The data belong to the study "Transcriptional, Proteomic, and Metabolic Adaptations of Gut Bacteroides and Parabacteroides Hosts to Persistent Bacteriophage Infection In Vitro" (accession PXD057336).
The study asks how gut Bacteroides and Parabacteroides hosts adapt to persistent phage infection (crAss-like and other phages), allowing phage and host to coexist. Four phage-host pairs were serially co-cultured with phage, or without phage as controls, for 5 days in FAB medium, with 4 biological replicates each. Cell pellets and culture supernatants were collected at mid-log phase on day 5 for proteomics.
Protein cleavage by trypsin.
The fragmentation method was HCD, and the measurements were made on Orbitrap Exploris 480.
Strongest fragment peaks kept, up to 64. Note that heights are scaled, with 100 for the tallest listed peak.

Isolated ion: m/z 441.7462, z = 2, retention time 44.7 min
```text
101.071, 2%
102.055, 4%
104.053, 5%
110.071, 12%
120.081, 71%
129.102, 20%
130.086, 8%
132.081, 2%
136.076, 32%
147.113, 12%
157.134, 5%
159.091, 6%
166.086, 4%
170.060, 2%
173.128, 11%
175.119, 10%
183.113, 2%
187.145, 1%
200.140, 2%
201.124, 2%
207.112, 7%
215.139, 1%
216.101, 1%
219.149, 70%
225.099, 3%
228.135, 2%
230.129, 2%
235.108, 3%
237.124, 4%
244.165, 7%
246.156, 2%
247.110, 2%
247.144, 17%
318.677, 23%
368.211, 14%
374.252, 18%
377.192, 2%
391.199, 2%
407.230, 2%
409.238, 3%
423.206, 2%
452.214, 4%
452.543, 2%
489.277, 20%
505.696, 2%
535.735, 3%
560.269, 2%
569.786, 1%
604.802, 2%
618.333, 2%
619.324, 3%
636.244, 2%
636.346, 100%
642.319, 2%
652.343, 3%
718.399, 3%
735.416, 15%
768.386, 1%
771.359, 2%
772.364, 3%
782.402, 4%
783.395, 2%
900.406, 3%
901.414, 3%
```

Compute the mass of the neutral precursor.
Neutral mass = 2 × (m/z − 1.00728) = 881.478 Da.

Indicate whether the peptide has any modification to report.
No.

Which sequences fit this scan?
FVFDKAR (very strong)

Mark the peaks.
175.119 [y1], 246.156 [y2], 374.252 [y3], 489.277 [y4], 636.346 [y5], 318.677 [y5++], 735.416 [y6], 368.211 [y6++], 247.144 [b2], 618.333 [y5-H2O], 619.324 [b5-H2O], 219.149 [a2], 200.140 [KA internal], 391.199 [FDK internal], 120.081 [F immonium]

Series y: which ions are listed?
y1, y2, y3, y4, y5 and y6.

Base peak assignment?
For m/z 636.346, the assignment is y5: the last 5 residues (FDKAR), charge 1+.